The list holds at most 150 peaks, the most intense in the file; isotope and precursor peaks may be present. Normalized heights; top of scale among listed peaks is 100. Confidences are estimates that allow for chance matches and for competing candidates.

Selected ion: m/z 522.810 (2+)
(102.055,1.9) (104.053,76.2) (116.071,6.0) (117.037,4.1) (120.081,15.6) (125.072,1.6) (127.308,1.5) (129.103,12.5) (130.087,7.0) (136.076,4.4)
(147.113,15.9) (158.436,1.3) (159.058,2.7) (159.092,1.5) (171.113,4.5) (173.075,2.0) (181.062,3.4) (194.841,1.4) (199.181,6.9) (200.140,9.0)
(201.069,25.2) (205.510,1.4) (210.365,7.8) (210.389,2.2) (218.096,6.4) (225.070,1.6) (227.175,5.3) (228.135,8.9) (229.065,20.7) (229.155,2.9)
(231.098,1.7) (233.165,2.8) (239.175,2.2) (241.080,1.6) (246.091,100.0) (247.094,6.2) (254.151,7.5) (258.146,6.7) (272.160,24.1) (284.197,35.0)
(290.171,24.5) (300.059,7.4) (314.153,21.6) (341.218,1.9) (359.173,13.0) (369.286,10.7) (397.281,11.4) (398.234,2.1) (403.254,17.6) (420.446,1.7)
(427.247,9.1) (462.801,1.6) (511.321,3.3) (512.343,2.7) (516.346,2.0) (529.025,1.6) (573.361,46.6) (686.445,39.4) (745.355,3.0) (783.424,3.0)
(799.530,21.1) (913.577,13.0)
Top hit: MNILGLIE(me)K - very likely
Modifications: methylation on E8; Explained intensity: 74%; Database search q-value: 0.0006; From protein: D-alanine aminotransferase (dat, O07597); Protein positions: 206-214; Precursor neutral mass: 1043.605 Da
Marked peaks: 147.113: y1, 290.171: y2, 403.254: y3, 573.361: y5, 686.445: y6, 799.530: y7, 913.577: y8, 246.091: b2, 359.173: b3, 129.103: y1-H2O, 130.087: y1-NH3, 272.160: y2-H2O, 229.065: b2-NH3, 218.096: a2, 171.113: int. LG, 199.181: int. IL-CO, 200.140: int. NI-CO, 227.175: int. IL, 228.135: int. NI, 284.197: int. ILG, 341.218: int. NIL, 397.281: int. ILGL, 104.053: Imm-M, 247.094: b2 isotope

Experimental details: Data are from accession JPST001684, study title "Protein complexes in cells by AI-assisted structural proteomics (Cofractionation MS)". Derived from Bacillus subtilis subsp. subtilis str. 168. Sample conditions: strain: 168. Protein cleavage by trypsin. The experiment used Q Exactive as its mass spectrometer.